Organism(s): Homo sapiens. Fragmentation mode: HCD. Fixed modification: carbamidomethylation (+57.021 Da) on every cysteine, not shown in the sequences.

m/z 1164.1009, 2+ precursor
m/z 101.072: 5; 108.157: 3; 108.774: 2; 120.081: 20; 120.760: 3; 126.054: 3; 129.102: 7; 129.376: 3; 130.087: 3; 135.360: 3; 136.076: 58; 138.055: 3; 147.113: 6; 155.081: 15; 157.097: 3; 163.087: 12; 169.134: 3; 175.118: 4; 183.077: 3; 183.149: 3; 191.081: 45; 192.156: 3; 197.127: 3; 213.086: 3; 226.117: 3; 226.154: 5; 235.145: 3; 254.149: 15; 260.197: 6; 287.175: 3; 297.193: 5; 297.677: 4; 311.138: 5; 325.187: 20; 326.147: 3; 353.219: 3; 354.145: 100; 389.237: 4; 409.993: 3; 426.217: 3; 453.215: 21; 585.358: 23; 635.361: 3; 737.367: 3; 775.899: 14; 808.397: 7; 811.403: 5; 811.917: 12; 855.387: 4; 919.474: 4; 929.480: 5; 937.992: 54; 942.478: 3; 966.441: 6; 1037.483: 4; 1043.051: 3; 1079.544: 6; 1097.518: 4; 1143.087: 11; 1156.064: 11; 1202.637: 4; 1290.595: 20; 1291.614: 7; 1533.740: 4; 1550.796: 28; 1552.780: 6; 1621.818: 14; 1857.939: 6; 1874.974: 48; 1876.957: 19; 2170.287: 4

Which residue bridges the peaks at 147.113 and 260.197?
A difference of 113.084 is observed; it matches leucine or isoleucine (L/I), residue mass 113.084.

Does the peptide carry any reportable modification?
Yes, modified as follows: carbamylation on the N-terminus.

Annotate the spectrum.
y1	147.113
y2	260.197
y3	389.237
y5	585.358
y8	942.478
y9	1079.544
y13	1550.796
y13++	775.899
y14	1621.818
y17	1874.974
y17++	937.992
b1	191.081
b2	354.145
b3	453.215
y1-H2O	129.102
y1-NH3	130.087
y17-NH3	1857.939
y17-NH3++	929.480
a1	163.087
a2	326.147
int(PG)	155.081
int(GV)	157.097
int(VP-CO)	169.134
int(VP)	197.127
int(DP)	213.086
int(VPG)	254.149
int(PIN)	325.187
int(VPGV)	353.219
int(PINFHQ)	737.367
imm. Q	101.072
imm. F	120.081
imm. Y	136.076

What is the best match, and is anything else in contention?
#1 (carb)-FYVPGVAPINFHQNDPVEIK (almost certain, 99%)

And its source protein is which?
Transmembrane 9 superfamily member 4 (TM9SF4, Q92544), residues 24 to 43.

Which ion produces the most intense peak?
The annotation at m/z 354.145 is b2, which stands for the first 2 residues (FY), charge 1+.